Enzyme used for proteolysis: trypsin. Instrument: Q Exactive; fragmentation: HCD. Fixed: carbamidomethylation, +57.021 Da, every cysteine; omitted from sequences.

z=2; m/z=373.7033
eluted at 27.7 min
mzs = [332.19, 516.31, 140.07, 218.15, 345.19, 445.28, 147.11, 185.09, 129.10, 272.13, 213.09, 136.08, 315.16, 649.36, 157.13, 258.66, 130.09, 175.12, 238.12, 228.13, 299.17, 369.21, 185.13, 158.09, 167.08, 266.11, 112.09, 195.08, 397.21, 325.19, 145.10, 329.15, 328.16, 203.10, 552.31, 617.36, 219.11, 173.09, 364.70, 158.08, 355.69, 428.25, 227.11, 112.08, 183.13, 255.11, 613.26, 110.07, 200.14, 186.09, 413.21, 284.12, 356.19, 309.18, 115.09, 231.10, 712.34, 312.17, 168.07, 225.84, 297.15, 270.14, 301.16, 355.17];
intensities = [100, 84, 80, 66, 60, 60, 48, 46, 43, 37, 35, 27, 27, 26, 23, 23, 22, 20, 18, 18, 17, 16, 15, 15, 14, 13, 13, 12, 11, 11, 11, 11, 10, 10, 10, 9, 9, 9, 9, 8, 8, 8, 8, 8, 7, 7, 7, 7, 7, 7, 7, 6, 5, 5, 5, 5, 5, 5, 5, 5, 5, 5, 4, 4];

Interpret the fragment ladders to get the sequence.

Neutral mass 745.392 Da (precursor m/z 373.7033, 2+).

y fragments, read from the C-terminus, starting with one water and one proton (19.018):
y1 147.11: +128.09 = K
y2 218.15: +71.04 = A
y3 332.19: +114.04 = N
y4 445.28: +113.09 = L/I
y5 516.31: +71.03 = A
y6 617.36: +101.05 = T
MH+ minus the last y ion: 129.04 = E

The peptide in the match is ETALNAK, at 745.397 Da by calculation. The mass differences alone cannot distinguish L from I.

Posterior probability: 99%
Peak annotations: 147.11 = y(1) | 218.15 = y(2) | 332.19 = y(3) | 445.28 = y(4) | 516.31 = y(5) | 258.66 = y(5)^2+ | 617.36 = y(6) | 309.18 = y(6)^2+ | 231.10 = b(2) | 129.10 = y(1)-H2O | 130.09 = y(1)-NH3 | 315.16 = y(3)-NH3 | 428.25 = y(4)-NH3 | 213.09 = b(2)-H2O | 284.12 = b(3)-H2O | 397.21 = b(4)-H2O | 203.10 = a(2) | 364.70 = prec-H2O^2+ | 145.10 = int(TA-CO) | 157.13 = int(AL-CO) | 173.09 = int(TA) | 185.13 = int(AL) | 186.09 = int(NA) | 228.13 = int(LN) | 299.17 = int(ALN)